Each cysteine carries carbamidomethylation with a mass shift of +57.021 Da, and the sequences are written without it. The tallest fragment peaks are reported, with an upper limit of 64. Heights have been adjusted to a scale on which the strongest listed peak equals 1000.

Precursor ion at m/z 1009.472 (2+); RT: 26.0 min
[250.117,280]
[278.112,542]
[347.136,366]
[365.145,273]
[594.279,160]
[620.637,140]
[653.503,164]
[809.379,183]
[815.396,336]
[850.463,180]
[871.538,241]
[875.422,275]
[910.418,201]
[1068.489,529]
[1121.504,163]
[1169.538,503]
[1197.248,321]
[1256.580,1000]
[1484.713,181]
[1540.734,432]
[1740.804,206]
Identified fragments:
594.279 y6+
809.379 y8+
910.418 y9+
1068.489 y11+
1169.538 y12+
1256.580 y13+
1540.734 y16+
1740.804 y18+
278.112 b2+
365.145 b3+
347.136 b3-H2O+
250.117 a2+
Peptide call: NYSLGNLSTGTTSQGSTSSR
Est. probability: 90%
Elemental formula: C80H132N26O35
Theoretical neutral mass: 2016.9348 Da
Matched intensity: 70%
Bond coverage: 9 of 19
Measured neutral mass: 2016.929 Da
Residues whose order the peaks leave open: N1-Y2, G5-L7, G10-T11, S13-Q14, G15-R20

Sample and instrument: The sample: organism: Plasmodium falciparum. For digestion, trypsin was used. Fragmentation type: HCD.